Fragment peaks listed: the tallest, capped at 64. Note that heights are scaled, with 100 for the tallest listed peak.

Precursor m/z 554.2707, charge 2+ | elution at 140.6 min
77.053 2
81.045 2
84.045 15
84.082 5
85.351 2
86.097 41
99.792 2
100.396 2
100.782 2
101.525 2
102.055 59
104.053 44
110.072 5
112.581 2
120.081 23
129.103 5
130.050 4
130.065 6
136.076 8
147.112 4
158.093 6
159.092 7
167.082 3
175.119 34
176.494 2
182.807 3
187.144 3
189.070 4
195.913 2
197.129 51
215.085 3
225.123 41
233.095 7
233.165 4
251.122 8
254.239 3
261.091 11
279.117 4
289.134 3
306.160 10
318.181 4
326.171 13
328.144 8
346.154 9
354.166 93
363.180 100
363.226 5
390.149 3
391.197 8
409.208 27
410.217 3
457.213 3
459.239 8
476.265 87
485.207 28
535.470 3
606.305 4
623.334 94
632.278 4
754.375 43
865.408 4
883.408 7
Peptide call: [-17.0265]-QLEMFLGMR
Confidence: 0.99
Chemical formula: C49H78N12O13S2
Intensity explained: 85%
Bond coverage: 7 of 8
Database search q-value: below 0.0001
Peak annotations:
363.180: y3
623.334: y5
354.166: b3
476.265: y4
102.055: immonium E
197.129: a2
104.053: immonium M
754.375: y6
225.123: b2
86.097: immonium L/I
175.119: y1
485.207: b4
120.081: immonium F
84.045: a1
326.171: a3
261.091: internal-EM
306.160: y2
346.154: y3-17
251.122: internal-MF-28
459.239: y4-17
233.095: internal-EM-28
158.093: y1-17
279.117: internal-MF
606.305: y5-17
865.408: y7-18
189.070: internal-GM
632.278: b5
318.181: internal-FLG
457.213: a4
289.134: y2-17

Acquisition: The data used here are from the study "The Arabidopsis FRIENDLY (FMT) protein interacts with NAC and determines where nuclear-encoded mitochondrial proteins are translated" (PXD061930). The specimen is from Arabidopsis thaliana. Proteins were cut into peptides with trypsin. Run on Q Exactive Plus.